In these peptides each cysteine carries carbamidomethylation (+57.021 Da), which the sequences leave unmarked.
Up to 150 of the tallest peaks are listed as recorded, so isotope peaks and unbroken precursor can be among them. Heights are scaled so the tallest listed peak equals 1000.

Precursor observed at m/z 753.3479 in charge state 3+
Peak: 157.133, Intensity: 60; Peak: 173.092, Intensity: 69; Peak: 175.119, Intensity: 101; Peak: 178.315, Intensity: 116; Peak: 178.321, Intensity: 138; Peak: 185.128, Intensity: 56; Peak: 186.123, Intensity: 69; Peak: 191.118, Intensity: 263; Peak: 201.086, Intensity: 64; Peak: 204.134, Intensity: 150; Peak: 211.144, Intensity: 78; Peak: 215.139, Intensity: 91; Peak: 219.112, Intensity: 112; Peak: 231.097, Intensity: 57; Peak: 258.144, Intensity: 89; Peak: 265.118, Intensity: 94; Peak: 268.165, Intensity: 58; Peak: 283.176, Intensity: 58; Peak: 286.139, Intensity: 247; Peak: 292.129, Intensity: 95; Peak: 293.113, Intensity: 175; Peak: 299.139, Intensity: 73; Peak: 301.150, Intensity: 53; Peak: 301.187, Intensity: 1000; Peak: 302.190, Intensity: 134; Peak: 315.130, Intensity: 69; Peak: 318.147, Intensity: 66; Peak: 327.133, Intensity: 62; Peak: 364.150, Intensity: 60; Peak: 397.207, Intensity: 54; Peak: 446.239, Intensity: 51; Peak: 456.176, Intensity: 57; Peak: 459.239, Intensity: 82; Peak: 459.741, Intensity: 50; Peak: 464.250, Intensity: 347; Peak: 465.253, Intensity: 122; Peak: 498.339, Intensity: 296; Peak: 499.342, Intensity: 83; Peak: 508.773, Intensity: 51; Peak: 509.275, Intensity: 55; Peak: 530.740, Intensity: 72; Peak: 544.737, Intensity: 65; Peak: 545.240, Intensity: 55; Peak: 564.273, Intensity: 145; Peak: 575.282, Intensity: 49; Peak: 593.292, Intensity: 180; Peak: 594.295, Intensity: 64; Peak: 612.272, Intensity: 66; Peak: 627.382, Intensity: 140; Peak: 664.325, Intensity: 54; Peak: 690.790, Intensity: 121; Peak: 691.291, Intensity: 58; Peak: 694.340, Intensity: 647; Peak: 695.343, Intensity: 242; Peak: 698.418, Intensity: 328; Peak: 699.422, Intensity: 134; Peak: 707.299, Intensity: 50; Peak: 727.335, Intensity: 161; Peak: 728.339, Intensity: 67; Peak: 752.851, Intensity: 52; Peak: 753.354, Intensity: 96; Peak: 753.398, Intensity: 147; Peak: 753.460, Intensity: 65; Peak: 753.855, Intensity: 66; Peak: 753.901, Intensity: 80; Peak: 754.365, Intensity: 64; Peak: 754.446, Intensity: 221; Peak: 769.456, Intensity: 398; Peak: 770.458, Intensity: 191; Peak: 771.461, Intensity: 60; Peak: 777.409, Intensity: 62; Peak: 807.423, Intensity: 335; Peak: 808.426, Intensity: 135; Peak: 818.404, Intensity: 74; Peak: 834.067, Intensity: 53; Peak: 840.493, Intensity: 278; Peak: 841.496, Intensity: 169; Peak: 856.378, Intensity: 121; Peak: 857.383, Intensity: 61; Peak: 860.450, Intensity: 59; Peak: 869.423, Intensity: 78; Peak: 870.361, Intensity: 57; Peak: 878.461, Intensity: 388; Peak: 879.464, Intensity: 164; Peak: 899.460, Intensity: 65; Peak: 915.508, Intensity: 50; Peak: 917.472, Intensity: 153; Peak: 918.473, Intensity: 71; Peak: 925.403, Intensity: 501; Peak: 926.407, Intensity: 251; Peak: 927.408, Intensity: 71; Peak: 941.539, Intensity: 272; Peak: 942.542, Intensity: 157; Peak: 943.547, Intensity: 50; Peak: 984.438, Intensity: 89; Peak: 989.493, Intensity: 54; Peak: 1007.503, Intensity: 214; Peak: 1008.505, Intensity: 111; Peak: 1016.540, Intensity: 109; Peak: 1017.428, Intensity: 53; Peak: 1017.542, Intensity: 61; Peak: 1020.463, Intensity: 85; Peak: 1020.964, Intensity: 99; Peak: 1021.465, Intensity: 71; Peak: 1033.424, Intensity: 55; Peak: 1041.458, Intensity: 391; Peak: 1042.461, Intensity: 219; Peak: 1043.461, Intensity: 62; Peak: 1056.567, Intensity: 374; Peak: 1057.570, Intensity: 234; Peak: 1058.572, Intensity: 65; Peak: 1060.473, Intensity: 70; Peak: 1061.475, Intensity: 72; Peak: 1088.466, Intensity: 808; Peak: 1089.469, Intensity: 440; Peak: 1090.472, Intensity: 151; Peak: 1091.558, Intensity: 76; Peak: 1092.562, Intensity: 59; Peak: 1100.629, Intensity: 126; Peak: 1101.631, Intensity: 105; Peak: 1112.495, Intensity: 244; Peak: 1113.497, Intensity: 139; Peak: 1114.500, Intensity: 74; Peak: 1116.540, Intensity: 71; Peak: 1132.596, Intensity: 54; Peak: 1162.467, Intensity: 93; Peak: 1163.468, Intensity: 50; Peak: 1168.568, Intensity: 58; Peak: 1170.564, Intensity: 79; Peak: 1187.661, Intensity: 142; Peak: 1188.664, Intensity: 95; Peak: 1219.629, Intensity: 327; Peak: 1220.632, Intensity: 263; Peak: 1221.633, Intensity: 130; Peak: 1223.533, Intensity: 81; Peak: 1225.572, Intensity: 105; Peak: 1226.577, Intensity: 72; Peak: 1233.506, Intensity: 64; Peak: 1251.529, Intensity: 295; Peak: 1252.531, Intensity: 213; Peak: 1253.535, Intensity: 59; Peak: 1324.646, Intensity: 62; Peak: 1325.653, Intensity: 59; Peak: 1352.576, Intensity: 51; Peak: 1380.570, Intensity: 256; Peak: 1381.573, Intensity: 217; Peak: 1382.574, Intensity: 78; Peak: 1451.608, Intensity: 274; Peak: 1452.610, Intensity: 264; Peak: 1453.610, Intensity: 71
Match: AFEERYEYYEALTEYPGK, 0.99
Molecular formula: C105H144N22O34; Calculated monoisotopic mass: 2257.0215 Da; Precursor error: +0.2 ppm; Explained intensity: 51%; Backbone bonds with an ion: 11 of 17; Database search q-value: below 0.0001; Stretches of unproven order: A1-F2, E3-E7, G17-K18
Peak assignments:
mz,ion
204.134,y2
301.187,y3
464.250,y4
593.292,y5
694.340,y6
807.423,y7
878.461,y8
1007.503,y9
1170.564,y10
1020.463,y16^2+
219.112,b2
925.403,b7
1088.466,b8
544.737,b8^2+
1251.529,b9
1380.570,b10
690.790,b10^2+
1451.608,b11
186.123,y2-H2O
283.176,y3-H2O
446.239,y4-H2O
575.282,y5-H2O
860.450,y8-H2O
989.493,y9-H2O
191.118,a2
1060.473,a8
1223.533,a9
1352.576,a10
157.133,internal-AL-CO
173.092,internal-EA-CO
185.128,internal-AL
201.086,internal-EA
215.139,internal-LT
231.097,internal-TE
265.118,internal-YE-CO
293.113,internal-YE
299.139,internal-YY-CO
327.133,internal-YY
364.150,internal-YEA
456.176,internal-YEY
302.190,y3 iso1
465.253,y4 iso1
545.240,b8^2+ iso1
594.295,y5 iso1
691.291,b10^2+ iso1
695.343,y6 iso1
808.426,y7 iso1
879.464,y8 iso1
926.407,b7 iso1
927.408,b7 iso2
1008.505,y9 iso1
1020.964,y16^2+ iso1
1021.465,y16^2+ iso2
1061.475,a8 iso1
1089.469,b8 iso1
1090.472,b8 iso2
1252.531,b9 iso1
1253.535,b9 iso2
1381.573,b10 iso1
1382.574,b10 iso2
1452.610,b11 iso1
1453.610,b11 iso2

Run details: The sample: organism: Homo sapiens; method: Orbitrap Fusion Lumos, trypsin digest, EThcD. Proteins were subjected to digestion with trypsin. Acquired with HCD fragmentation.